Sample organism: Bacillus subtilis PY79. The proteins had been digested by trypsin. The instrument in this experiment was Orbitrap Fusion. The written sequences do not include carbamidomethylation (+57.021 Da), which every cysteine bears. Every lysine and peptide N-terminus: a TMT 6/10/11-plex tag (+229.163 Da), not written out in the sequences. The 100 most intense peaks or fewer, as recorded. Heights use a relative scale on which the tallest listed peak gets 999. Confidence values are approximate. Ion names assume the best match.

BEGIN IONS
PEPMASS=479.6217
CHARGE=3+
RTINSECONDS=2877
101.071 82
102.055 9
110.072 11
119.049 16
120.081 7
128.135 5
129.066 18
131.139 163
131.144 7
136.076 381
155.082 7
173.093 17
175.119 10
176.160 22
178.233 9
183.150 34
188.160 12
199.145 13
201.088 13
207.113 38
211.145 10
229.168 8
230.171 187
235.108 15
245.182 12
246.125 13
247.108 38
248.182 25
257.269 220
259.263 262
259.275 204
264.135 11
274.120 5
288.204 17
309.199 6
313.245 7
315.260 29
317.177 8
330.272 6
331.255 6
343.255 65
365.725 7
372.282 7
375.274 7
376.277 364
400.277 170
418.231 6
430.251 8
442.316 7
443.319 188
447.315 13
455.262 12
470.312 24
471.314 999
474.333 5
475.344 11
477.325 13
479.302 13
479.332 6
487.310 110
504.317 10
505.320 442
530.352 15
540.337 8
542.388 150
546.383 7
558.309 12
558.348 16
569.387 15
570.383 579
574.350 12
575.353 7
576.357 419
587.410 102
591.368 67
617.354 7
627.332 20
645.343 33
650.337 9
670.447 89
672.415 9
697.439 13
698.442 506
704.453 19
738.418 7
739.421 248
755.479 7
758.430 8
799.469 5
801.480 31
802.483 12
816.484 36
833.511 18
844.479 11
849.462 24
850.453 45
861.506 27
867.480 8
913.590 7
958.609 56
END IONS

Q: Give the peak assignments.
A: y1 (376.277), y2 (505.320), y3 (576.357), y4 (739.421), y5 (867.480), b1 (343.255), b2 (400.277), b3 (471.314), b4 (570.383), b5 (698.442), b6 (861.506), y2-H2O (487.310), y3-H2O (558.348), y5-H2O (849.462), y5-NH3 (850.453), b6-NH3 (844.479), a1 (315.260), a2 (372.282), a3 (443.319), a4 (542.388), a5 (670.447), a6 (833.511), internal-GA (129.066), internal-AE-CO (173.093), internal-AE (201.088), internal-YA-CO (207.113), internal-YA (235.108), Imm-Q (101.071), Imm-E (102.055), Imm-Y (136.076), intact tag (230.171), tag reporter (128.135), tag reporter (131.139), tag reporter (131.144)

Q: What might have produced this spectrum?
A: LGAVQYAEK
Conf.: 0.99